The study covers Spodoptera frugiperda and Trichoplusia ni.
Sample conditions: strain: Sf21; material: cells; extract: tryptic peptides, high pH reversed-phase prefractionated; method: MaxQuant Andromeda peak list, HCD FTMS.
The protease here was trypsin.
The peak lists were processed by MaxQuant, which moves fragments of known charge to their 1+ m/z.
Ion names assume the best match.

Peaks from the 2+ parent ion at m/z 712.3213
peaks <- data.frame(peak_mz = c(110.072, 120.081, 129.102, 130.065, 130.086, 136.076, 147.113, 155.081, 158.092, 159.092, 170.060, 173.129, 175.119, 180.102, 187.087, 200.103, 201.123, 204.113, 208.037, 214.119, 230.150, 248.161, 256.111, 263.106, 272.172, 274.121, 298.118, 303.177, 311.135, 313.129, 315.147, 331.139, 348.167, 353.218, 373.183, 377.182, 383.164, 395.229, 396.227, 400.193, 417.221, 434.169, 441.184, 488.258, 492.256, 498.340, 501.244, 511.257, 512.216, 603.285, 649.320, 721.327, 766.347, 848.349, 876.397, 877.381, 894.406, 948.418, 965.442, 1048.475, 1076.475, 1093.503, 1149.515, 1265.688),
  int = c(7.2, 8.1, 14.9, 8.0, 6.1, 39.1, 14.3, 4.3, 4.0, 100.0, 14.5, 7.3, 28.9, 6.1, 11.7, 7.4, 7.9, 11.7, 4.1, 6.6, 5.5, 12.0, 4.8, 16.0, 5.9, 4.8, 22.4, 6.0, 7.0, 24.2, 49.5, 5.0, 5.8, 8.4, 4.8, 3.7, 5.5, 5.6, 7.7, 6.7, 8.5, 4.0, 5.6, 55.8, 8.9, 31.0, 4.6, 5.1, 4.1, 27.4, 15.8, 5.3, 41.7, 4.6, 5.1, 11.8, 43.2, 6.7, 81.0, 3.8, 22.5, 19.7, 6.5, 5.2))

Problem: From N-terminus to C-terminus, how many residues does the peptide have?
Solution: A total of 12 residues.

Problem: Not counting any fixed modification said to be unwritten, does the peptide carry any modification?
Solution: No, there is none to report.

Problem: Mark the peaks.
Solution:
136.076	Y immonium
158.092	y1-NH3
159.092	W immonium
175.119	y1
200.103	internal-QA
274.121	internal-SW
303.177	y2
313.129	b3-H2O
315.147	internal-WQ
331.139	b3
400.193	y3-NH3
417.221	y3
441.184	b4-H2O
488.258	y4
603.285	y5
766.347	y6
876.397	y7-H2O
877.381	y7-NH3
894.406	y7
948.418	y8-NH3
965.442	y8
1076.475	y9-NH3
1093.503	y9

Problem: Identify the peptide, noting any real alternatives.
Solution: GSWQAQYDANQR
Match confidence: firm
Runners-up: none

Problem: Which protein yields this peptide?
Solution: SFRICE_009838 (LOC126912939, A0A2H1VS98, Spodoptera frugiperda), residues 37 to 48.

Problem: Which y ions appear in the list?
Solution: y1, y2, y3, y4, y5, y6, y7, y8 and y9.

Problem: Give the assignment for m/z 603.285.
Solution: That peak, m/z 603.285, is y5: the last 5 residues (DANQR), charge 1+.

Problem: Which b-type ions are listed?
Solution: b3.